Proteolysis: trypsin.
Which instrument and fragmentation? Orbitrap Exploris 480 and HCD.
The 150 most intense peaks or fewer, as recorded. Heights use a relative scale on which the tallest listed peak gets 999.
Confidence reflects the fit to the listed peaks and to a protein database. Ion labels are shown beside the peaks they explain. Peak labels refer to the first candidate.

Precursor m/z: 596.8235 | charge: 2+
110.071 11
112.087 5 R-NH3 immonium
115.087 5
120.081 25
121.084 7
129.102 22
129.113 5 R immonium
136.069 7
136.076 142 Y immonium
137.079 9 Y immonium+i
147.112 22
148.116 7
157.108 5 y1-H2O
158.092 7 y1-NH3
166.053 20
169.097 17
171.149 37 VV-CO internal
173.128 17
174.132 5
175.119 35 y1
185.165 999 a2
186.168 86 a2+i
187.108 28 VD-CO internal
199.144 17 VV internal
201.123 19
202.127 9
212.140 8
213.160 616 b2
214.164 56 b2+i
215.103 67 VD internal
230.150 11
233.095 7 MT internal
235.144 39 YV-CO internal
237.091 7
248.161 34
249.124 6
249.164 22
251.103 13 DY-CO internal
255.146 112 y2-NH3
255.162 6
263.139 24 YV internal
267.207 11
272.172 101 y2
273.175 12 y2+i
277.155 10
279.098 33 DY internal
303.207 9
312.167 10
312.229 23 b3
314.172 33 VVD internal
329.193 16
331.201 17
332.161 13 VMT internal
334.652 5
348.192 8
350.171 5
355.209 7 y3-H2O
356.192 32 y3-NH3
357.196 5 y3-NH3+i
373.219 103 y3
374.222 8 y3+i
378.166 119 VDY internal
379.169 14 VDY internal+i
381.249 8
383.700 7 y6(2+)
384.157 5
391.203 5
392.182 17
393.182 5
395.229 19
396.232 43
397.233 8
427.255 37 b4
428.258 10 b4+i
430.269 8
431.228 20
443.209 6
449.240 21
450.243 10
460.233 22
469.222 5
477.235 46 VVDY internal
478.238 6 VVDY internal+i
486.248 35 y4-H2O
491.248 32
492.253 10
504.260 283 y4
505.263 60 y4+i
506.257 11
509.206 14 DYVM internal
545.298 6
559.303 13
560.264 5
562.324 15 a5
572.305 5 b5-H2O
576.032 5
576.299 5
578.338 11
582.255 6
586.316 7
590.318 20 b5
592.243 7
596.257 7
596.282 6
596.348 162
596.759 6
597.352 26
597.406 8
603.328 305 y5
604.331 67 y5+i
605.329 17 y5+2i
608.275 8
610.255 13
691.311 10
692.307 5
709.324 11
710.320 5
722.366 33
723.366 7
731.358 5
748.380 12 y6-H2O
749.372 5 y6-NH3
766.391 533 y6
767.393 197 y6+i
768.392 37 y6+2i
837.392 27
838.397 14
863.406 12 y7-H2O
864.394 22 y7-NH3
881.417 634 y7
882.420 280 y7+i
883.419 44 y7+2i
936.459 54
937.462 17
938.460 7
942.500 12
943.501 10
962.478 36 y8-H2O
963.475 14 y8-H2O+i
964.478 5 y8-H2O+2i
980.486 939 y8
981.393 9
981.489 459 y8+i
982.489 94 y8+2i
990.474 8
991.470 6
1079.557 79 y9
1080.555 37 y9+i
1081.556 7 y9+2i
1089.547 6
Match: LVVDYVMTPR
Assignment confidence: 99%
PTMs: none
Molecular formula: C54H89N13O15S
Monoisotopic mass: 1191.6322 Da
Mass error: +0.2 ppm
Explained intensity: 86%
Cleavages seen: 9 of 9
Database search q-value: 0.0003
Measured neutral mass: 1191.632 Da